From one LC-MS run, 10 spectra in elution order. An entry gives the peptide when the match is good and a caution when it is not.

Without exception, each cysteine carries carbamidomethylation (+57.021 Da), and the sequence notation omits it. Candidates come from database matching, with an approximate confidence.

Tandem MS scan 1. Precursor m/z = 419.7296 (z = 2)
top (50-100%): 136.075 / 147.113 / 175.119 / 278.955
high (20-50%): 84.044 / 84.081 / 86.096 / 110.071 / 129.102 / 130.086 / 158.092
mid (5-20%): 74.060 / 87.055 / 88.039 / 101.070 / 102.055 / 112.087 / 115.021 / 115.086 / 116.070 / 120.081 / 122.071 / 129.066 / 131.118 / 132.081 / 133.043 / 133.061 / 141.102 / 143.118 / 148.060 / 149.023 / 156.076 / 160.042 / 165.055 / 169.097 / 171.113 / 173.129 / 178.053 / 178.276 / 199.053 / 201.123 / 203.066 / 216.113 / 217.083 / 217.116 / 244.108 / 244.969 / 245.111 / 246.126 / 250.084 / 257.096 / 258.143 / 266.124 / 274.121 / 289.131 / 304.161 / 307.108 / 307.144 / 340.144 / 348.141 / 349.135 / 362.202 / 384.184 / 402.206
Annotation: no assignments
Top candidate: unknown

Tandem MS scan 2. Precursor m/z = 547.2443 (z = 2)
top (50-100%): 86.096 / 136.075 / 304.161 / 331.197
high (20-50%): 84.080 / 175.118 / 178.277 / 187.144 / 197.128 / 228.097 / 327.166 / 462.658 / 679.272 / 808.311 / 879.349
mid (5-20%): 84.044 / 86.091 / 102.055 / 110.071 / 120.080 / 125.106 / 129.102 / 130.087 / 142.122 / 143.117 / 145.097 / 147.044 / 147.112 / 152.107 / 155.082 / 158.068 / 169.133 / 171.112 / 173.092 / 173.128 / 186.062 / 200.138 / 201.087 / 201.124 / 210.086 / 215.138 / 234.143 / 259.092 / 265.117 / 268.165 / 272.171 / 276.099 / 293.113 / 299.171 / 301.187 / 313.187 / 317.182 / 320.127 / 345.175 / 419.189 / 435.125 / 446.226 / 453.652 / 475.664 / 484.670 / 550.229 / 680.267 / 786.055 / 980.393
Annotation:
- y1, 175.118
- y2, 304.161
- y3, 419.189
- y4, 550.229
- y5, 679.272
- y6, 808.311
- y7, 879.349
- y8, 980.393
- b2, 215.138
- b2-H2O, 197.128
- b3-H2O, 268.165
- a2, 187.144
- Imm-E-H2O, 84.044
- Imm-L/I, 86.096
- Imm-E, 102.055
Top candidate: LTAEEMDER, probability 99%
Mods: none
Bond coverage: 8 of 8
Organism: Homo sapiens
Residues the ladder does not order: none

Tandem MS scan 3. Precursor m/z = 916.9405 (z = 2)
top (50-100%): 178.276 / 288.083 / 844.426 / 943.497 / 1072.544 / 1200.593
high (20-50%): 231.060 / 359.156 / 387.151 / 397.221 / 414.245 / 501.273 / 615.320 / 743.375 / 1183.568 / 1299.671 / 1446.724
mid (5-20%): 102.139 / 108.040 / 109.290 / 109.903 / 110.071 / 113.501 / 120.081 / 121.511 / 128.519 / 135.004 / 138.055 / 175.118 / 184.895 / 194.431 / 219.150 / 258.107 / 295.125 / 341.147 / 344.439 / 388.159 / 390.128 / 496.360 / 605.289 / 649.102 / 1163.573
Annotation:
- y1, 175.118
- y4, 414.245
- y5, 501.273
- y6, 615.320
- y7, 743.375
- y8, 844.426
- y9, 943.497
- y10, 1072.544
- y11, 1200.593
- y12, 1299.671
- y13, 1446.724
- b2, 231.060
- b3, 288.083
- b4, 387.151
- y4-NH3, 397.221
- y11-NH3, 1183.568
- a4, 359.156
- int QE, 258.107
- Imm-F, 120.081
Top candidate: DDGVFVQEVTQNSPAAR, probability 99%
Mods: none
Bond coverage: 13 of 16
Organism: Homo sapiens
Residues the ladder does not order: P14-A16

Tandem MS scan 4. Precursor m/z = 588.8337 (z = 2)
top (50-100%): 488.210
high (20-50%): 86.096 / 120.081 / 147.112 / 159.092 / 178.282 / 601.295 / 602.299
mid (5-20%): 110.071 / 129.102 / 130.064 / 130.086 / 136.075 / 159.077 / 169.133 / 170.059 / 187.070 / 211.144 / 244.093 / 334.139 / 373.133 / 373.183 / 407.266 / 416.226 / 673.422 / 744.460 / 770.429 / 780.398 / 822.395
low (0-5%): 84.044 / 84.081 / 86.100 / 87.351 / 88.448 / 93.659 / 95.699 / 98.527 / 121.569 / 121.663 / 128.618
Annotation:
- y1, 147.112
- y6, 673.422
- y7, 744.460
- b2, 187.070
- b3, 334.139
- y1-H2O, 129.102
- y1-NH3, 130.086
- a2, 159.077
- Imm-Q-NH3, 84.044
- Imm-K-NH3, 84.081
- Imm-L/I, 86.096
- Imm-F, 120.081
Top candidate: DAFVAIVQSVK, probability 70%
Another precursor seems to contribute: RTDDIPVWDQEFLK [z=3] - b3 373.183, y3 407.266, b4 488.210, b5 601.295

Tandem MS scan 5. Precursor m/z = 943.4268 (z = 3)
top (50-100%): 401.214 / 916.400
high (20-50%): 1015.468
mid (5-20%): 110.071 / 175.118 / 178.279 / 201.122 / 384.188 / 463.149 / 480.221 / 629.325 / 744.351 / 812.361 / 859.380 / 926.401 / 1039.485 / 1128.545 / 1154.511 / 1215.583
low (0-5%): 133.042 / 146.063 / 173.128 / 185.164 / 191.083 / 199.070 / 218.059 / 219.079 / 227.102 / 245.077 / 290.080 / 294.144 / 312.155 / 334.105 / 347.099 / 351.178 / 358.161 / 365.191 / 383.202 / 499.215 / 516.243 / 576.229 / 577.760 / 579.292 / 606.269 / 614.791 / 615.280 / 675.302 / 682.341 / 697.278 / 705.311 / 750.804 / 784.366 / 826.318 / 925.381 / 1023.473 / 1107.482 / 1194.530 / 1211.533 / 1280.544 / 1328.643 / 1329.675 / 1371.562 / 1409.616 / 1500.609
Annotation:
- y1, 175.118
- y3, 401.214
- y4, 516.243
- y5, 629.325
- y6, 744.351
- y7, 859.380
- y8, 916.400
- y9, 1015.468
- y10, 1128.545
- y11, 1215.583
- b2, 219.079
- b3, 334.105
- b4, 463.149
- b5, 576.229
- b6, 675.302
- b7, 812.361
- b8, 926.401
- b9, 1039.485
- b10, 1154.511
- b10++, 577.760
- b11, 1211.533
- b11++, 606.269
- b12, 1371.562
- b13, 1500.609
- b13++, 750.804
- y3-H2O, 383.202
- y3-NH3, 384.188
- y4-NH3, 499.215
- a2, 191.083
- a7, 784.366
- int IS-CO, 173.128
- int IS, 201.122
- int GC, 218.059
- int PE, 227.102
- int DE, 245.077
- int CE, 290.080
- int GCE, 347.099
- int VHN, 351.178
- int DEI, 358.161
- int HNL, 365.191
- int HNLD, 480.221
- Imm-H, 110.071
- Imm-C(cam), 133.042
Top candidate: MSDEIVHNLDGCEISLVGDDLDPER, probability 99%
Mods: only the fixed ones
Bond coverage: 22 of 24
Organism: Homo sapiens
Residues the ladder does not order: M1-S2, P23-E24

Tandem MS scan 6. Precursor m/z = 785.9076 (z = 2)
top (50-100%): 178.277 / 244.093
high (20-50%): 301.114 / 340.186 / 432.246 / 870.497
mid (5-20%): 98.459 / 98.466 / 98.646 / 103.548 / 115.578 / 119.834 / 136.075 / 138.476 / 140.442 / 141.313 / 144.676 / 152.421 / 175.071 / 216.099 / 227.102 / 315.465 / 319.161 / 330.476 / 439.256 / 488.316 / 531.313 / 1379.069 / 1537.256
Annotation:
- y3, 319.161
- y4, 432.246
- y5, 531.313
- y8, 870.497
- b2, 244.093
- b3, 301.114
- a2, 216.099
- int PEL, 340.186
- int PELV, 439.256
Top candidate: NEGLTWPELVIGDK, probability 90%
Mods: none
Bond coverage: 6 of 13
Organism: Homo sapiens
Residues the ladder does not order: N1-E2, L4-W6, P7-L9, G12-K14

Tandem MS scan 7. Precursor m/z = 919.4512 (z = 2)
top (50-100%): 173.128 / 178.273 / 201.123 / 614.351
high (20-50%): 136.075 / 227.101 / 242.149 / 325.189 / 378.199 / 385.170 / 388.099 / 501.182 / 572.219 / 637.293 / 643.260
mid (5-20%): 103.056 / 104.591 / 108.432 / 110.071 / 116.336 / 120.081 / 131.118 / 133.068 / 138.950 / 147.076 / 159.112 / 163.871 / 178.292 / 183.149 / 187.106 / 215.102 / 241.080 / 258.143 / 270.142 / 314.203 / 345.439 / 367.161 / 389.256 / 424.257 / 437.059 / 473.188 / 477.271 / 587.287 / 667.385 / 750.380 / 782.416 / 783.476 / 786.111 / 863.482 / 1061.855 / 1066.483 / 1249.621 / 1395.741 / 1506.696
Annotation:
- y4, 378.199
- y5, 477.271
- y6, 637.293
- y7, 750.380
- y8, 863.482
- y11, 1249.621
- b2, 215.102
- b4-H2O, 385.170
- a2, 187.106
Top candidate: VDTSVSWEALICVGSSK, probability 90%
Mods: only the fixed ones
Bond coverage: 7 of 16
Organism: Homo sapiens
Residues the ladder does not order: V1-D2, T3-S6, W7-A9, G14-K17

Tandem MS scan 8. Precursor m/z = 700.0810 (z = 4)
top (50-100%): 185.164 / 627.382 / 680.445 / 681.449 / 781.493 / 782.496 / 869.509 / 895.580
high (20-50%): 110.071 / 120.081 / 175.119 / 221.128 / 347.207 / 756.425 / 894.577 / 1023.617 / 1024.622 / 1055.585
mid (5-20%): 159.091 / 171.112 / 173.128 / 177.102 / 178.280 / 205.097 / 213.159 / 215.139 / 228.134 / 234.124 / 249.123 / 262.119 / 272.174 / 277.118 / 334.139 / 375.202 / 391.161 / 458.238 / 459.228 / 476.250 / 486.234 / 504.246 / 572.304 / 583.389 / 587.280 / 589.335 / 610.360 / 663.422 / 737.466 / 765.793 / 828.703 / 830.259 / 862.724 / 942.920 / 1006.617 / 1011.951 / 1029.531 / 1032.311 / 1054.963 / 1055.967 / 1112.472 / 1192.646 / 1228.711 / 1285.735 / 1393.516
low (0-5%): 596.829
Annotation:
- y1, 175.119
- y5, 627.382
- y6, 756.425
- y7, 869.509
- y8, 1055.585
- y9, 1192.646
- y9++, 596.829
- y14++, 942.920
- y16++, 1054.963
- y17++, 1112.472
- y19+++, 828.703
- b2, 213.159
- y5-NH3, 610.360
- a2, 185.164
- Imm-H, 110.071
- Imm-F, 120.081
- Imm-W, 159.091
Top candidate: VLTFLDSHCECNEHWLEPLLER, probability 99%
Mods: only the fixed ones
Bond coverage: 11 of 21
Organism: Homo sapiens
Residues the ladder does not order: V1-L2, F4-L5, S7-H8, C9-E13, P18-E21

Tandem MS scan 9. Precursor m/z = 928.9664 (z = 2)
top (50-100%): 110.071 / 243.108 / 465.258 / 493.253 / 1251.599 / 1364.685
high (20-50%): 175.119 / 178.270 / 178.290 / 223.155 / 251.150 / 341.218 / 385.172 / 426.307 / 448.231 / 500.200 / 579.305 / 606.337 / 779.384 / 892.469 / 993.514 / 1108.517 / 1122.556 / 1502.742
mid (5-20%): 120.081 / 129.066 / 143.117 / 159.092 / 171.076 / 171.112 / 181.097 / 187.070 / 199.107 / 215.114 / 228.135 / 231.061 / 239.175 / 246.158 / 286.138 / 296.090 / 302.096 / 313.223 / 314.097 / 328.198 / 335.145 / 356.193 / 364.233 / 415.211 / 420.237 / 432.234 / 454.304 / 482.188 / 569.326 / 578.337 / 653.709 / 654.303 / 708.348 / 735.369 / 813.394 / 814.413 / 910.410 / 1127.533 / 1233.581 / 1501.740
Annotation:
- y1, 175.119
- y2, 246.158
- y3, 432.234
- y4, 579.305
- y5, 708.348
- y6, 779.384
- y7, 892.469
- y8, 993.514
- y9, 1122.556
- y10, 1251.599
- y11, 1364.685
- y12, 1501.740
- b2, 129.066
- b3, 243.108
- b4, 356.193
- b5, 493.253
- b6, 606.337
- b7, 735.369
- y3-NH3, 415.211
- y10-H2O, 1233.581
- a3, 215.114
- a4, 328.198
- a5, 465.258
- a6, 578.337
- int LH-CO, 223.155
- int NL, 228.135
- int LH, 251.150
- int LHL, 364.233
- Imm-H, 110.071
- Imm-F, 120.081
- Imm-W, 159.092
- y12 M+1, 1502.742
Top candidate: GANLHLEETLAEFWAR, probability 99%
Mods: none
Bond coverage: 14 of 15
Organism: Homo sapiens
Residues the ladder does not order: G1-A2

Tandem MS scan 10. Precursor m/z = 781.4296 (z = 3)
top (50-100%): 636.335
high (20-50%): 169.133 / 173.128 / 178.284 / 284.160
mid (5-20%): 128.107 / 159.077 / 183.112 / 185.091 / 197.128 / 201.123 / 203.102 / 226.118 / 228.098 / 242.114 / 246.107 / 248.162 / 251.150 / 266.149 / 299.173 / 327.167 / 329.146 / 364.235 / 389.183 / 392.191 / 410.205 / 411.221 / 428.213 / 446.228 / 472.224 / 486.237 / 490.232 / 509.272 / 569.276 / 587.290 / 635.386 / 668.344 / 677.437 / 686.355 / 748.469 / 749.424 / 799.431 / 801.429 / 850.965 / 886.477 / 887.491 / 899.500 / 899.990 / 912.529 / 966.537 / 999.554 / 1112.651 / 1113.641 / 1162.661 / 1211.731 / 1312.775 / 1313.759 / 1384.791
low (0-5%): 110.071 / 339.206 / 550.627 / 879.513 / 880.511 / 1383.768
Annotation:
- y2, 248.162
- y3, 411.221
- y5, 636.335
- y6, 749.424
- y7, 886.477
- y8, 999.554
- y9, 1112.651
- y10, 1211.731
- y11, 1312.775
- y14++, 801.429
- y15++, 850.965
- y16++, 899.500
- b2, 201.123
- b5, 446.228
- b19++, 966.537
- b2-H2O, 183.112
- b3-H2O, 284.160
- b5-H2O, 428.213
- a2, 173.128
- int TG, 159.077
- int VP-CO, 169.133
- int TT-H2O, 185.091
- int VP, 197.128
- int TT, 203.102
- int PQ, 226.118
- int TGS-H2O, 228.098
- int TGS, 246.107
- int IH, 251.150
- int IPQ, 339.206
- int IIH, 364.235
- int PQY, 389.183
- int PVSMA, 486.237
- int PQYT, 490.232
- int PVSMAT, 587.290
- Imm-H, 110.071
Top candidate: VTTGSVPVSMATVIIHIPQYTK, probability 99%
Mods: none
Bond coverage: 14 of 21
Organism: Homo sapiens
Residues the ladder does not order: V1-T2, T3-S5, S9-A11, P18-Q19, T21-K22

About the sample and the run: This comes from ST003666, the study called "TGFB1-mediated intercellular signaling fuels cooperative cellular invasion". Origin (species): Homo sapiens. The study asks how leader and follower cell subpopulations, isolated from a collectively invading cancer cell population by image-guided selection (SaGA), communicate during cooperative invasion. Conditioned media from the two subpopulations were compared by label-free proteomics to define differences in their secreted proteins. Sample details: material: conditioned medium; strain: leader subpopulation. Enzyme: trypsin. Instrument: Thermo Orbitrap Fusion Lumos Tribrid (fragmentation by HCD).